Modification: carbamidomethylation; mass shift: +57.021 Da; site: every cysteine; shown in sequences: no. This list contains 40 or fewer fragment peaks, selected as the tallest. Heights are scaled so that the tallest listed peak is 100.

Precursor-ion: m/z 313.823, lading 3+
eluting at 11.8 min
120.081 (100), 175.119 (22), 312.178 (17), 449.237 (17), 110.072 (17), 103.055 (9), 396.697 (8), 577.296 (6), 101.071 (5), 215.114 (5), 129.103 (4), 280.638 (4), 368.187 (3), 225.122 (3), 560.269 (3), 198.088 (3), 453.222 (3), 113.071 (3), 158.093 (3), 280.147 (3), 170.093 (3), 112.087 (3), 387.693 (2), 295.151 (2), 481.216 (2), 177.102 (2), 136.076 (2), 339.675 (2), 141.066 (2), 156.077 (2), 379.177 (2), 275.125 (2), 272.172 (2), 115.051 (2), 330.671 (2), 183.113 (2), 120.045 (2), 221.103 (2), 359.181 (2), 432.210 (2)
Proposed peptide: FGGTQHHR
Certainty: 0.99
Competing matches: none
Mods: none
Elemental formula: C40H58N16O11
Backbone bonds with an ion: 7 of 7
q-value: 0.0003
Precursor neutral mass: 938.447 Da
Residues whose order the peaks leave open: none
Identified fragments:
120.081: immonium F
175.119: y(1)
312.178: y(2)
449.237: y(3)
110.072: immonium H
396.697: y(7)^2
577.296: y(4)
101.071: immonium Q
280.638: y(4)-17^2
368.187: y(6)^2
225.122: y(3)^2
560.269: y(4)-17
158.093: y(1)-17
112.087: immonium R-17
387.693: y(7)-18^2
295.151: y(2)-17
177.102: a(2)
339.675: y(5)^2
275.125: internal-HH
115.051: internal-GG
330.671: y(5)-18^2
359.181: y(6)-18^2
432.210: y(3)-17

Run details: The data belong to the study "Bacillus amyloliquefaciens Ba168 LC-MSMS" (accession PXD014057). The sample was obtained from Bacillus amyloliquefaciens. Shotgun proteomic profiling of the secreted proteins of the biocontrol strain Bacillus amyloliquefaciens Ba168 to identify antimicrobial proteins active against apple blue mold (Penicillium expansum). A single culture supernatant protein sample was analysed; no comparative groups. Protease for the digest: trypsin. The instrument used was Q Exactive.